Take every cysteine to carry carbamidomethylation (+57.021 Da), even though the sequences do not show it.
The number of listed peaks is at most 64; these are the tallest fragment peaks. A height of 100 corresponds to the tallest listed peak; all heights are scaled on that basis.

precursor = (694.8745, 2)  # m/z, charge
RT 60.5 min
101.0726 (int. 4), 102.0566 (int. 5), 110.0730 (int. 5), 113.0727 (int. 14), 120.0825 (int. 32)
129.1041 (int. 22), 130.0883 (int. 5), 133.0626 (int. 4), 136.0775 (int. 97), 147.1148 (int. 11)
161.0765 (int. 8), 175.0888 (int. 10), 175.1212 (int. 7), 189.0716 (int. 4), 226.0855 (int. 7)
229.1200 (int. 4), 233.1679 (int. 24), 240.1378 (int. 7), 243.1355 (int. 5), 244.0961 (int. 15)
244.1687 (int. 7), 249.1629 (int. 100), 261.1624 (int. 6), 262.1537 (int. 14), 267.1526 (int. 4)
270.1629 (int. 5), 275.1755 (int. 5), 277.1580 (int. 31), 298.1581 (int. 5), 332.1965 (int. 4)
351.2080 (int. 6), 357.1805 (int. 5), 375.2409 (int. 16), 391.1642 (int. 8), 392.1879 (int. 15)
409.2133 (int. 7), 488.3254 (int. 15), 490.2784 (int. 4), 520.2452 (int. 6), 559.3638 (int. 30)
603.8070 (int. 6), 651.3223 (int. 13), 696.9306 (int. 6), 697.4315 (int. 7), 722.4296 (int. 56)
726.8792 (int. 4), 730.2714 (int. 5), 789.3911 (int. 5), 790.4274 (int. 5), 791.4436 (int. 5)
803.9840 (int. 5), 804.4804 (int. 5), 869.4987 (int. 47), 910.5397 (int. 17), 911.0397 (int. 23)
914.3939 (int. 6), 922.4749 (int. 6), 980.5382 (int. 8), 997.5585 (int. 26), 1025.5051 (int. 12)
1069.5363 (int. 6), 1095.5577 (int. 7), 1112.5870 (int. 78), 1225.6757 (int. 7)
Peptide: YLDQFYALLSR, almost certain, 99%
PTMs: none
Intensity explained: 67%
Bonds covered: 10 of 10
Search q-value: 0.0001
Protein's organism: Carnobacterium maltaromaticum
What each peak is:
101.0726 (int. 4) = imm. Q, 102.0566 (int. 5) = none, 110.0730 (int. 5) = none, 113.0727 (int. 14) = none, 120.0825 (int. 32) = imm. F
129.1041 (int. 22) = none, 130.0883 (int. 5) = none, 133.0626 (int. 4) = none, 136.0775 (int. 97) = imm. Y, 147.1148 (int. 11) = none
161.0765 (int. 8) = none, 175.0888 (int. 10) = none, 175.1212 (int. 7) = y1, 189.0716 (int. 4) = none, 226.0855 (int. 7) = none
229.1200 (int. 4) = internal LD, 233.1679 (int. 24) = none, 240.1378 (int. 7) = none, 243.1355 (int. 5) = none, 244.0961 (int. 15) = internal DQ
244.1687 (int. 7) = none, 249.1629 (int. 100) = a2, 261.1624 (int. 6) = none, 262.1537 (int. 14) = y2, 267.1526 (int. 4) = none
270.1629 (int. 5) = none, 275.1755 (int. 5) = none, 277.1580 (int. 31) = b2, 298.1581 (int. 5) = none, 332.1965 (int. 4) = none
351.2080 (int. 6) = none, 357.1805 (int. 5) = internal LDQ, 375.2409 (int. 16) = y3, 391.1642 (int. 8) = internal DQF, 392.1879 (int. 15) = b3
409.2133 (int. 7) = none, 488.3254 (int. 15) = y4, 490.2784 (int. 4) = y8-H2O 2+, 520.2452 (int. 6) = b4, 559.3638 (int. 30) = y5
603.8070 (int. 6) = none, 651.3223 (int. 13) = none, 696.9306 (int. 6) = none, 697.4315 (int. 7) = none, 722.4296 (int. 56) = y6
726.8792 (int. 4) = none, 730.2714 (int. 5) = none, 789.3911 (int. 5) = none, 790.4274 (int. 5) = none, 791.4436 (int. 5) = none
803.9840 (int. 5) = none, 804.4804 (int. 5) = none, 869.4987 (int. 47) = y7, 910.5397 (int. 17) = none, 911.0397 (int. 23) = none
914.3939 (int. 6) = none, 922.4749 (int. 6) = none, 980.5382 (int. 8) = y8-NH3, 997.5585 (int. 26) = y8, 1025.5051 (int. 12) = none
1069.5363 (int. 6) = none, 1095.5577 (int. 7) = y9-NH3, 1112.5870 (int. 78) = y9, 1225.6757 (int. 7) = y10

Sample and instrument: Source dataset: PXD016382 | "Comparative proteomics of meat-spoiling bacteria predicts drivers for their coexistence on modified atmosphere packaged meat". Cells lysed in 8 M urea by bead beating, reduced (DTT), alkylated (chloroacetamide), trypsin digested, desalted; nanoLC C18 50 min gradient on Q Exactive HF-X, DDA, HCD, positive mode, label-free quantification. Experimental condition: material: bacterial cells; medium: meat simulation medium; time: exponential growth phase. The sample was digested using trypsin. The spectra come from Q Exactive HF-X, and fragmentation was by HCD.